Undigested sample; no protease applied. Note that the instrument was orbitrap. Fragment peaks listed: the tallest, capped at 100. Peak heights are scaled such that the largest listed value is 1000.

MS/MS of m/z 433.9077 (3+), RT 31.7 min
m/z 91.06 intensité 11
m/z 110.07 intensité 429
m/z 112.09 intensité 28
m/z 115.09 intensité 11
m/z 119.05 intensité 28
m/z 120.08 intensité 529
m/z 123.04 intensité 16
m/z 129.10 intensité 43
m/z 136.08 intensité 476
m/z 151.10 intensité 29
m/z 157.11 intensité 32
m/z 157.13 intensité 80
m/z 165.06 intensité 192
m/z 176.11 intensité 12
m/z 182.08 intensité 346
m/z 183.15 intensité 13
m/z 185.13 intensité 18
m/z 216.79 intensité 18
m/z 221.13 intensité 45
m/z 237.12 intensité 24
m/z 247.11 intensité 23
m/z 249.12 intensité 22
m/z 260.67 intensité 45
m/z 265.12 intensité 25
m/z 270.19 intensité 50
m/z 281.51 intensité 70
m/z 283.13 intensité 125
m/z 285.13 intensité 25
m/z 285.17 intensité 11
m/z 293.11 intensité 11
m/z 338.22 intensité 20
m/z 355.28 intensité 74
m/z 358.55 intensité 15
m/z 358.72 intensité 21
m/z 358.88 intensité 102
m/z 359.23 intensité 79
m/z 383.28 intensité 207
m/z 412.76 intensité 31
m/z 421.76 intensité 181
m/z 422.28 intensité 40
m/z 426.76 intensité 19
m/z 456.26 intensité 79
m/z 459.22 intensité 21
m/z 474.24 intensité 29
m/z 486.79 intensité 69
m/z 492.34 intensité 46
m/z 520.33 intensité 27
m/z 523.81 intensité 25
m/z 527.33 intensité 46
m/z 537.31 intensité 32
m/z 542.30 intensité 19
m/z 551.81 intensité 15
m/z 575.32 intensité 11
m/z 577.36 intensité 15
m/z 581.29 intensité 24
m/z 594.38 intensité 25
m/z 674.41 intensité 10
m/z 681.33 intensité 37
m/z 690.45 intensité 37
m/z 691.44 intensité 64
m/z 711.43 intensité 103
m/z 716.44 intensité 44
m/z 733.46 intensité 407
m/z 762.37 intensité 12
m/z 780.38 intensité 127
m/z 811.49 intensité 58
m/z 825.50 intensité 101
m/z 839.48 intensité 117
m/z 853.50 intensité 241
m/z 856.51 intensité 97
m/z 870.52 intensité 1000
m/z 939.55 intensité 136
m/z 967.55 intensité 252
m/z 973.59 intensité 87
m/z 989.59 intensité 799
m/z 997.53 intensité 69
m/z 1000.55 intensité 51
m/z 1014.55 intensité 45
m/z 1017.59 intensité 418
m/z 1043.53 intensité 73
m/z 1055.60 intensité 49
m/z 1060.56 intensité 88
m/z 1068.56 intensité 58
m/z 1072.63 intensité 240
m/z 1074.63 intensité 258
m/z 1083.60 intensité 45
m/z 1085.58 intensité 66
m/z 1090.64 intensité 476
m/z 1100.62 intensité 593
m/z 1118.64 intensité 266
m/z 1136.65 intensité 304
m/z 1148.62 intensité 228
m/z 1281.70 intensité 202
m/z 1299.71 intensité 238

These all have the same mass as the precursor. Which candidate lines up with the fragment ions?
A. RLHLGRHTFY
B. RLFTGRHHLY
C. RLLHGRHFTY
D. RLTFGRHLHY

RLLHGRHFTY, choice C.

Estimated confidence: confident, 99%
Peak annotations: 182.08 -> y1, 283.13 -> y2, 780.38 -> y6, 459.22 -> y7++, 270.19 -> b2, 383.28 -> b3, 520.33 -> b4, 260.67 -> b4++, 577.36 -> b5, 733.46 -> b6, 870.52 -> b7, 1017.59 -> b8, 1118.64 -> b9, 265.12 -> y2-H2O, 762.37 -> y6-H2O, 716.44 -> b6-NH3, 358.72 -> b6-NH3++, 853.50 -> b7-NH3, 426.76 -> b7-H2O++, 1000.55 -> b8-NH3, 1100.62 -> b9-H2O, 355.28 -> a3, 492.34 -> a4, 989.59 -> a8, 1090.64 -> a9, 1299.71 -> precursor, 221.13 -> internal FT-CO, 249.12 -> internal FT, 285.13 -> internal HF, 110.07 -> Imm-H, 112.09 -> Imm-R-NH3, 120.08 -> Imm-F, 136.08 -> Imm-Y